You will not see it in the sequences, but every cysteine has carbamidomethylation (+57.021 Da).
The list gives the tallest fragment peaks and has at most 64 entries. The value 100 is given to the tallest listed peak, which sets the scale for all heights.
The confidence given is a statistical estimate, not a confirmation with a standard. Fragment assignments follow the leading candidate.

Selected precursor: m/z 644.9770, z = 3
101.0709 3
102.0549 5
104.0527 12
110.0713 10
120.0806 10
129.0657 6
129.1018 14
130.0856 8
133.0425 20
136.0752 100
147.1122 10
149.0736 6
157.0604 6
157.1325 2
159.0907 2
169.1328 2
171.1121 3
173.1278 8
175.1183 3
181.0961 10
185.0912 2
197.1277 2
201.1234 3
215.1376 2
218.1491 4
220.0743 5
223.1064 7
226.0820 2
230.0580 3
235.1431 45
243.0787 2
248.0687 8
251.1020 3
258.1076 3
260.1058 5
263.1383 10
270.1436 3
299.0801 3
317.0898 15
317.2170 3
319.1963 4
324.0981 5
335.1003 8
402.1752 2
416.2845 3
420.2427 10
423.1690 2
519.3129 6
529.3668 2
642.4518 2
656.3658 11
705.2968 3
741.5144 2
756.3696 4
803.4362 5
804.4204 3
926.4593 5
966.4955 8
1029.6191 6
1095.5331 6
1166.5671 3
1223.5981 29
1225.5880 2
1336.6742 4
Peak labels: {"136.0752": "imm(Y)", "235.1431": "a2", "1223.5981": "y11", "133.0425": "imm(C(cam))", "317.0898": "int(CSS-H2O)", "129.1018": "y1-H2O", "656.3658": "y6", "120.0806": "imm(F)", "147.1122": "y1", "263.1383": "b2", "110.0713": "imm(H)", "420.2427": "y4", "248.0687": "int(CS)", "335.1003": "int(CSS)", "966.4955": "y8", "130.0856": "y1-NH3", "1095.5331": "y9", "519.3129": "y5", "129.0657": "int(GA)", "803.4362": "y7", "220.0743": "int(CS-CO)", "324.0981": "int(YC)", "102.0549": "imm(E)", "218.1491": "y2", "319.1963": "y3", "1336.6742": "y12", "101.0709": "int(GA-CO)", "1166.5671": "y10", "201.1234": "y2-NH3", "171.1121": "int(IG)", "258.1076": "int(GAE)", "230.0580": "int(CS-H2O)", "423.1690": "b3"}
Best hit: VYCSSIGAEYFHVTTAK (very high, 99%)
Modifications: only the fixed ones
Chemical formula: C87H129N21O27S
Theoretical neutral mass: 1931.9087 Da
Matched intensity: 76%
Backbone bonds with an ion: 14 of 16
Neutral mass: 1931.909 Da

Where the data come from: The digest was prepared with trypsin. Data were collected on Q Exactive. Where isotope peaks gave a fragment's charge, it was converted to its singly charged m/z.